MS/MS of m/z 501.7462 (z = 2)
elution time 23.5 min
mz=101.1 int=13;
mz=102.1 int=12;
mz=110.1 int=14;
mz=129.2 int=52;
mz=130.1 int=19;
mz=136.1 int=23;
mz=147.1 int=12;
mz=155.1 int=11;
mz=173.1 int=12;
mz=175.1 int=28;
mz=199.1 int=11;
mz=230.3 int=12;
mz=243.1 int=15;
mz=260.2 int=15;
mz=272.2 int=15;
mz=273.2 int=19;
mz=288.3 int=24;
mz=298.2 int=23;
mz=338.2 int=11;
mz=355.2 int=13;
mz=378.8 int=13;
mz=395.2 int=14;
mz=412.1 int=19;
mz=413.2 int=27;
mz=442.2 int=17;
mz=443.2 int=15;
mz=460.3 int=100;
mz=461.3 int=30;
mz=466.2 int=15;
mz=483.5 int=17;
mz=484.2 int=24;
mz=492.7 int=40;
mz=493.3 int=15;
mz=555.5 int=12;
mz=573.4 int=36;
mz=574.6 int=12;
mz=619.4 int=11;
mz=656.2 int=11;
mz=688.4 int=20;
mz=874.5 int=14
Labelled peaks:
y1	175.1
y4	460.3
y5	573.4
y6	688.4
y8	874.5
b3-NH3	298.2
b4-NH3	413.2
a1	101.1
p-H2O++	492.7
y4 isotope	461.3
y5 isotope	574.6
First choice: QGEDLPTSR
Conf.: 99%
PTMs: none
Chemical formula: C40H67N13O17
Precursor error: +0.1 ppm
Bond coverage: 5 of 8
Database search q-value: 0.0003
Protein: Complement C1q tumor necrosis factor-related protein 1 (C1qtnf1, Q9QXP7)
Taxon: Mus musculus
Neutral mass: 1001.478 Da

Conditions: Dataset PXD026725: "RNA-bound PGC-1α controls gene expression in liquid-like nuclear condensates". Sampled organism(s): Mus musculus. The proteins underwent trypsin digestion. Fragments were measured at unit resolution, so match them within 0.5 m/z.